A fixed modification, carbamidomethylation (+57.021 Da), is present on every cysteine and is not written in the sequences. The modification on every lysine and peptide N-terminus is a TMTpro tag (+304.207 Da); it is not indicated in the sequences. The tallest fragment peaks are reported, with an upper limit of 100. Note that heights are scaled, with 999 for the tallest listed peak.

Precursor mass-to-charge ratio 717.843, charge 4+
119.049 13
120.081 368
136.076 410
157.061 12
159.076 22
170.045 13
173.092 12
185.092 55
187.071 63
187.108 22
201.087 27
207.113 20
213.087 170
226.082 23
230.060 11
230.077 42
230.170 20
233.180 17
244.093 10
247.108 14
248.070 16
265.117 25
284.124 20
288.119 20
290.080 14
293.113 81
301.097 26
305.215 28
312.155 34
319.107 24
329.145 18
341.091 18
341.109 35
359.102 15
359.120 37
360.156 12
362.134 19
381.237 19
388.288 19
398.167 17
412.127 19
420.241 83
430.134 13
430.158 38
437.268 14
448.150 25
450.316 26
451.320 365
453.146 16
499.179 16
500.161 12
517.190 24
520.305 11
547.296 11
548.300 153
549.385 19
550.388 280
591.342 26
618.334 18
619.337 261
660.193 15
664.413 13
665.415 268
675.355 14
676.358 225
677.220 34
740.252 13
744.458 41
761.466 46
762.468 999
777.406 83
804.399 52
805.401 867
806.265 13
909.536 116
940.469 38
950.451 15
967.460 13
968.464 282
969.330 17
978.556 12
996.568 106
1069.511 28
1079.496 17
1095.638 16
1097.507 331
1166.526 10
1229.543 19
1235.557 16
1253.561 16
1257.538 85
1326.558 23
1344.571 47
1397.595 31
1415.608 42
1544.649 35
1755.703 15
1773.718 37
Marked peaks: y1 (451.32), y2 (550.39), y3 (665.42), y4 (762.47), y5 (909.54), y6 (996.57), y7 (1095.64), b1 (420.24), b2 (548.30), b3 (619.34), b4 (676.36), b5 (805.40), b6 (968.46), b7 (1097.51), b8 (1257.54), b9 (1344.57), b10 (1415.61), b11 (1544.65), b13 (1773.72), y4-H2O (744.46), y6-H2O (978.56), b6-H2O (950.45), b7-H2O (1079.50), b9-H2O (1326.56), b10-H2O (1397.60), b13-H2O (1755.70), a2 (520.31), a3 (591.34), a5 (777.41), a6 (940.47), a7 (1069.51), a8 (1229.54), SA internal (159.08), AE-CO internal (173.09), PD-CO internal (185.09), GE internal (187.07), VS internal (187.11), AE internal (201.09), PD internal (213.09), EN-H2O internal (226.08), CS-H2O internal (230.06), ND internal (230.08), EN internal (244.09), CS internal (248.07), EY-CO internal (265.12), SAE internal (288.12), EC internal (290.08), EY internal (293.11), CSA-H2O internal (301.10), PDV internal (312.16), CSA internal (319.11), NDV internal (329.15), END-H2O internal (341.11), END internal (359.12), FPD internal (360.16), AEND internal (430.16), ECSA internal (448.15), YEC internal (453.15), immonium F (120.08), immonium Y (136.08), cleaved tag (305.22)
Likeliest peptide: DQAGEYECSAENDVSFPDVK
Estimated probability: 99%
Not ruled out: none in contention
Formula: C110[13C]14H188N26[15N]4O45S
Intensity explained: 91%
Protein's organism: Rattus norvegicus

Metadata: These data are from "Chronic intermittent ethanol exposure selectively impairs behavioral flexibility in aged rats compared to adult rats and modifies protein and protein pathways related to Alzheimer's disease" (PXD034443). Sample organism: Rattus norvegicus. Experimental condition: material: hippocampus; time: aged (70 weeks old at start); tmt mix: ethanol gavage and water gavage rats; fraction: 9. The enzyme used for digestion was trypsin. Instrument: Q Exactive HF.